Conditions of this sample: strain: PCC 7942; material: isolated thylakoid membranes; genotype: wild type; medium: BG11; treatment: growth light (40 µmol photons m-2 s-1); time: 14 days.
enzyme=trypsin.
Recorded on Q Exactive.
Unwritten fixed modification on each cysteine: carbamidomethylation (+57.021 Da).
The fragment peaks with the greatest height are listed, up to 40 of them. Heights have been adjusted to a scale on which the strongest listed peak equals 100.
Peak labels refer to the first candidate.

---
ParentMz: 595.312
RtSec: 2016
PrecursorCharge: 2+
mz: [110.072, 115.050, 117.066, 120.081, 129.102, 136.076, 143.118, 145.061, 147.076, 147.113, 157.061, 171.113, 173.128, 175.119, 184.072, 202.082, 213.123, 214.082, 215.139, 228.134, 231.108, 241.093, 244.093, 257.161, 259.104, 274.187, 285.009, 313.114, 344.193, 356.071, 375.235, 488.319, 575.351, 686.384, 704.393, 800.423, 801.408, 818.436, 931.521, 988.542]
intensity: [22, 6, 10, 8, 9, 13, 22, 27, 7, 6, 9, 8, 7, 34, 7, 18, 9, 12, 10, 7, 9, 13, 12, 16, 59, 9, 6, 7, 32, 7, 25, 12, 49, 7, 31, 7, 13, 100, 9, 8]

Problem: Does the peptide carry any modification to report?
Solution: No, nothing to report.

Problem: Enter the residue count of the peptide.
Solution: The peptide is 12 residues long.

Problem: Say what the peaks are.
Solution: 175.119 y(1) +R, 274.187 y(2) +V, 375.235 y(3) +T, 488.319 y(4) +I, 575.351 y(5) +S, 704.393 y(6) +E, 818.436 y(7) +N, 931.521 y(8) +I, 988.542 y(9) +G, 145.061 b(2) +SG, 202.082 b(3) +G, 259.104 b(4) +G, 257.161 y(2)-NH3, 686.384 y(6)-H2O, 800.423 y(7)-H2O, 801.408 y(7)-NH3, 184.072 b(3)-H2O, 241.093 b(4)-H2O, 117.066 a(2), 231.108 a(4), 115.050 int. GG, 143.118 int. GI-CO, 171.113 int. GI, 215.139 int. IT, 228.134 int. IN, 244.093 int. NE

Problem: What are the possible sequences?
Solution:
1. SGGGINESITVR (0.99)

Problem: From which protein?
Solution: Large ribosomal subunit protein bL19 (rplS, Q31K48), residues 53 to 64.

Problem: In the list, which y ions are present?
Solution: y1, y2, y3, y4, y5, y6, y7, y8 and y9.